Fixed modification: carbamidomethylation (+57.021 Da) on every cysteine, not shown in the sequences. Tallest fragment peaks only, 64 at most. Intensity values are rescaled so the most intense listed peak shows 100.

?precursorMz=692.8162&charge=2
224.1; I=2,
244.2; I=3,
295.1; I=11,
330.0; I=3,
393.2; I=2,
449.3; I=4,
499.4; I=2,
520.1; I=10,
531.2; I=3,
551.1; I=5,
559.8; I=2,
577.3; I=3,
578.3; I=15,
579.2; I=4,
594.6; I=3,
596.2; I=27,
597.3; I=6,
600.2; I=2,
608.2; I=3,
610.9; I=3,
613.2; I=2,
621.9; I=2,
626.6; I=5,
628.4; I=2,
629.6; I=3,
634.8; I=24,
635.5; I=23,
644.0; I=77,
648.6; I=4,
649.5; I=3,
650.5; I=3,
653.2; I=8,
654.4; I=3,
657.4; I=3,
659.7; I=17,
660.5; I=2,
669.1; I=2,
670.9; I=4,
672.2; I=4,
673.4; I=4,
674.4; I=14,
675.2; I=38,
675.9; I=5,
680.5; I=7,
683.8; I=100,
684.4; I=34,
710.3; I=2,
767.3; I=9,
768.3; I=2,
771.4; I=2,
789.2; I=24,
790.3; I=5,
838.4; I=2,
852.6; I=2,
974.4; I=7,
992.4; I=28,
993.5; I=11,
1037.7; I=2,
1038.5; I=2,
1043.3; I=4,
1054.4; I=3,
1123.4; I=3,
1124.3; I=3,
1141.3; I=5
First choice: APGS[Phospho]PGAGNPPGTPK (99%)
Modifications: phosphorylation on S4; Formula: C56H90N17O22P; Theoretical neutral mass: 1383.6184 Da; Error: -0.4 ppm; Share of listed intensity explained: 63%; Bonds covered: 6 of 14; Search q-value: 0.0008; Source protein: Zinc finger protein 608 (Znf608, Q56A10); Protein positions: 623-637; Measured neutral mass: 1383.618 Da; Stretches of unproven order: A1-S4, P5-G6, P10-T13, P14-K15
Labelled peaks:
224.1; I=2 = unknown,
244.2; I=3 = y2,
295.1; I=11 = b4-98,
330.0; I=3 = unknown,
393.2; I=2 = b4,
449.3; I=4 = unknown,
499.4; I=2 = unknown,
520.1; I=10 = b7-98,
531.2; I=3 = y12-98^2,
551.1; I=5 = unknown,
559.8; I=2 = unknown,
577.3; I=3 = unknown,
578.3; I=15 = y6-18,
579.2; I=4 = unknown,
594.6; I=3 = unknown,
596.2; I=27 = y6,
597.3; I=6 = y6+i,
600.2; I=2 = unknown,
608.2; I=3 = unknown,
610.9; I=3 = unknown,
613.2; I=2 = unknown,
621.9; I=2 = unknown,
626.6; I=5 = unknown,
628.4; I=2 = unknown,
629.6; I=3 = unknown,
634.8; I=24 = unknown,
635.5; I=23 = unknown,
644.0; I=77 = p-98^2,
648.6; I=4 = unknown,
649.5; I=3 = unknown,
650.5; I=3 = unknown,
653.2; I=8 = unknown,
654.4; I=3 = unknown,
657.4; I=3 = unknown,
659.7; I=17 = unknown,
660.5; I=2 = unknown,
669.1; I=2 = unknown,
670.9; I=4 = unknown,
672.2; I=4 = unknown,
673.4; I=4 = unknown,
674.4; I=14 = unknown,
675.2; I=38 = b8,
675.9; I=5 = unknown,
680.5; I=7 = unknown,
683.8; I=100 = p-18^2,
684.4; I=34 = unknown,
710.3; I=2 = y7,
767.3; I=9 = y8,
768.3; I=2 = y8+i,
771.4; I=2 = unknown,
789.2; I=24 = b9,
790.3; I=5 = b9+i,
838.4; I=2 = y9,
852.6; I=2 = unknown,
974.4; I=7 = y11-18,
992.4; I=28 = y11,
993.5; I=11 = y11+i,
1037.7; I=2 = unknown,
1038.5; I=2 = unknown,
1043.3; I=4 = b13-98,
1054.4; I=3 = unknown,
1123.4; I=3 = b13-18,
1124.3; I=3 = b13-17,
1141.3; I=5 = unknown

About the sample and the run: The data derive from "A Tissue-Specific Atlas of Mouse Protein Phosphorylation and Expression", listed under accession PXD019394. The sample under study is from Mus musculus. Recorded for this sample: run type: fraction series; material: testis; extract: phosphopeptides, SCX-IMAC enrichment; fraction: 4. Proteolysis was carried out with trypsin. MS/MS on LTQ Orbitrap, fragmentation by CID. Fragment tolerance: 0.5 m/z.